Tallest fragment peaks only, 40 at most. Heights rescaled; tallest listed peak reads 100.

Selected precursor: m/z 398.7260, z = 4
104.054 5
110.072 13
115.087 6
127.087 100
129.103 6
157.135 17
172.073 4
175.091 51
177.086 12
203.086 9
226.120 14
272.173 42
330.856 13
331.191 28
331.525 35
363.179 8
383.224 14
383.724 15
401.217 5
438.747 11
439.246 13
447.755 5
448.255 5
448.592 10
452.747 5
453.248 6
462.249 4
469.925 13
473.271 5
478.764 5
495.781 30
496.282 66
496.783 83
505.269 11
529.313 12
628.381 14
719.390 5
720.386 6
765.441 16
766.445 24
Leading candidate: AIGNVKPHM(+15.99)EVKPR
Assignment confidence: strong
Modifications: oxidation on M9 | Chemical formula: C69H118N22O19S | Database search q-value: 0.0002 | Neutral mass: 1590.875 Da
Marked peaks: imm. M = 104.05 | imm. H = 110.07 | a2+ = 157.14 | y2+ = 272.17 | y12+++ = 469.93 | y8++ = 505.27 | y5+ = 628.38

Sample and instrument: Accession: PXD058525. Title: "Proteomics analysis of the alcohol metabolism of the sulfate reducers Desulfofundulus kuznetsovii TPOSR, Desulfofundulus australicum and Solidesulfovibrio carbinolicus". Experimental condition: material: cells; genotype: wild type; treatment: electron donor: ethanol; dose: 20 mM; medium: sulfate basal medium with cobalt and vitamin B12; time: mid-exponential phase. Digestion enzyme: trypsin. Mass spectrometer Orbitrap Exploris 480, fragmentation HCD.